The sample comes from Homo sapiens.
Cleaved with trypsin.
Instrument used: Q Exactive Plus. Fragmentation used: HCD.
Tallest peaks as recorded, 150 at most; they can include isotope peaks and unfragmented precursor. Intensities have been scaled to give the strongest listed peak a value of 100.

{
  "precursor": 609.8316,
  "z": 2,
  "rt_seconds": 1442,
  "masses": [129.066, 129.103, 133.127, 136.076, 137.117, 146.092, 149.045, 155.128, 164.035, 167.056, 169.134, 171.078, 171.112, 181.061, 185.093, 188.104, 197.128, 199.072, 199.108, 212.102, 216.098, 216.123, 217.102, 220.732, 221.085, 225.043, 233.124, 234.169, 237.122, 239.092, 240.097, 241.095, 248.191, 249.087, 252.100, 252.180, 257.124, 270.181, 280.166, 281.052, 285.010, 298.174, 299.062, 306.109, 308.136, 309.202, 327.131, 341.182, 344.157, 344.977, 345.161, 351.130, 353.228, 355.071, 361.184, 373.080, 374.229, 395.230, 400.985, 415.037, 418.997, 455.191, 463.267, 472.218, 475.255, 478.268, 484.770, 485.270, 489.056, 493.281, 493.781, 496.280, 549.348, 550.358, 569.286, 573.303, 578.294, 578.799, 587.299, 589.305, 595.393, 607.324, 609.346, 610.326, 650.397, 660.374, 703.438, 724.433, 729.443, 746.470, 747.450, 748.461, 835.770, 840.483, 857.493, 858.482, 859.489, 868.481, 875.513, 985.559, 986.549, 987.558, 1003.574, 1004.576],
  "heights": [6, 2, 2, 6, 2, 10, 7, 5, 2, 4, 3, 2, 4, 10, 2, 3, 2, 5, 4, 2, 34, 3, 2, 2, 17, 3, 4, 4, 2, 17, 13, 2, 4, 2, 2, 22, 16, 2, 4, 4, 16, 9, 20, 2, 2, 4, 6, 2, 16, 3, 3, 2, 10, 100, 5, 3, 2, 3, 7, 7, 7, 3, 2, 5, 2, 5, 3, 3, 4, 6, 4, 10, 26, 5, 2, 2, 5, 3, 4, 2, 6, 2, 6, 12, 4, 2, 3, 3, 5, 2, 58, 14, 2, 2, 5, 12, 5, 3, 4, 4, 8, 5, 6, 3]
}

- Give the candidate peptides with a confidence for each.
  SQQQPTPVTPK[Label:13C(6)15N(2)]
Probability: 0.99

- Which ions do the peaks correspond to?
  137.117 y1-H2O
155.128 y1
188.104 a2
199.072 b2-NH3
216.098 b2
217.102 b2 M+1
234.169 y2-H2O
252.180 y2
280.166 int TPV-H2O
298.174 int TPV
327.131 b3-NH3
344.157 b3
345.161 b3 M+1
353.228 y3
374.229 y7^2
395.230 int PTPV
455.191 b4-NH3
472.218 b4
493.281 y9-H2O^2
493.781 y9-H2O^2 M+1
496.280 int PTPVT
549.348 y5
650.397 y6
729.443 y7-H2O
747.450 y7
857.493 y8-H2O
858.482 y8-NH3
859.489 y8-NH3 M+1
875.513 y8
985.559 y9-H2O
986.549 y9-NH3
987.558 y9-NH3 M+1
1003.574 y9
1004.576 y9 M+1

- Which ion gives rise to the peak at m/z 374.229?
  The peak at m/z 374.229 belongs to y7^2, i.e. the last 7 residues (PTPVTPK), charge 2+.

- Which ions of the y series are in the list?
  y1, y2, y3, y5, y6, y7, y8 and y9.